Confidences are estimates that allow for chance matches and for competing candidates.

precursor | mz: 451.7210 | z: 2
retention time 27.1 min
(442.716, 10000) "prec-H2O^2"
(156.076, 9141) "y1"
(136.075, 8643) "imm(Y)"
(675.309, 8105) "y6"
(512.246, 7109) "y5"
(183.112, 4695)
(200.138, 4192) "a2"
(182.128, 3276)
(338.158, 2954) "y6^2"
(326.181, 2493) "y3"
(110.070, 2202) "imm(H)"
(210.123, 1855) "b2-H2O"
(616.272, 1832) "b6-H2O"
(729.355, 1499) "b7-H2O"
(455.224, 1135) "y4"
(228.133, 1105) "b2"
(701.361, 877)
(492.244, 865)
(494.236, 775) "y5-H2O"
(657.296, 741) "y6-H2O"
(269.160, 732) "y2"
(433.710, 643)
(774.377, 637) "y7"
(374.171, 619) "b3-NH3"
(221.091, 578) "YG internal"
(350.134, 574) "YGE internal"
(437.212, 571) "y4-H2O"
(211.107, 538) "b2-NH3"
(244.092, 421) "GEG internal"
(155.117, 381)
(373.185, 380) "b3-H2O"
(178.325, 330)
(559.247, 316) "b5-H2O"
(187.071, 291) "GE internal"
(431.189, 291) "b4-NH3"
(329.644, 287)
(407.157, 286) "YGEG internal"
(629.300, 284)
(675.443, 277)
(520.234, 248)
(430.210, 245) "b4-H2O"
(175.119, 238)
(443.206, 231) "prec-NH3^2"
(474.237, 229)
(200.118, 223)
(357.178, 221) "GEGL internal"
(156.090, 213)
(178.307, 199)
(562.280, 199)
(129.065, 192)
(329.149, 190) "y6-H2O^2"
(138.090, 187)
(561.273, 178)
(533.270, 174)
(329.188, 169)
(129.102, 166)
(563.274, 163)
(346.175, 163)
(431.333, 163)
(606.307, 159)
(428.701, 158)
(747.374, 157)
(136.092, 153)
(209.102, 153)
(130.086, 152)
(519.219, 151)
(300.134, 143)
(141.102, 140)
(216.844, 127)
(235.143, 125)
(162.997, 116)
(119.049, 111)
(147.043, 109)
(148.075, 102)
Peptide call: QVYGEGLH [99%]
Chemical formula: C40H59N11O13; Intensity explained: 81%; Bonds covered: 7 of 7; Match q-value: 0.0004; Observed mass: 901.427 Da; Residues the ladder does not order: none

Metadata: The study covers Yarrowia lipolytica and Rhodotorula toruloides. Digestion protease: trypsin. How were the ions fragmented? By HCD.